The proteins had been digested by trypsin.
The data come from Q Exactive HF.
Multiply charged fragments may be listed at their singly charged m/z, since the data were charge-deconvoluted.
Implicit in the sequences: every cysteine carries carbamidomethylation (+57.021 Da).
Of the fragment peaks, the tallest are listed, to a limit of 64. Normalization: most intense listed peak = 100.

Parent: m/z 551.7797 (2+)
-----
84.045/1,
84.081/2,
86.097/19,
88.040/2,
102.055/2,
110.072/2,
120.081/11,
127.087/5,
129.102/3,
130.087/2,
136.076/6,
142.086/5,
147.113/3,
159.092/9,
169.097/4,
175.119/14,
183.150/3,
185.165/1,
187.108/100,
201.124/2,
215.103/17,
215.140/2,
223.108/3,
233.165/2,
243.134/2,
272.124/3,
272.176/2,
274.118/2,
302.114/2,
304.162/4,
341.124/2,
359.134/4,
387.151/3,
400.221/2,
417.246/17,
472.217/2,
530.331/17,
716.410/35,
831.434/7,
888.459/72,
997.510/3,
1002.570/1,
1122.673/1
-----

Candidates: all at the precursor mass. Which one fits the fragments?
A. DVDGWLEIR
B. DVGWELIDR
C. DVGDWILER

Final answer: C, DVGDWILER.

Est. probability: 99%
Fragment annotation: y1 = 175.119 | y2 = 304.162 | y3 = 417.246 | y4 = 530.331 | y5 = 716.410 | y6 = 831.434 | y7 = 888.459 | b2 = 215.103 | b3 = 272.124 | b4 = 387.151 | y3-NH3 = 400.221 | a1 = 88.040 | a2 = 187.108 | internal LE-CO = 215.140 | internal LE = 243.134 | internal DW-CO = 274.118 | internal DW = 302.114 | internal GDW = 359.134 | internal GDWI = 472.217 | imm(E-H2O) = 84.045 | imm(L/I) = 86.097 | imm(E) = 102.055 | imm(W) = 159.092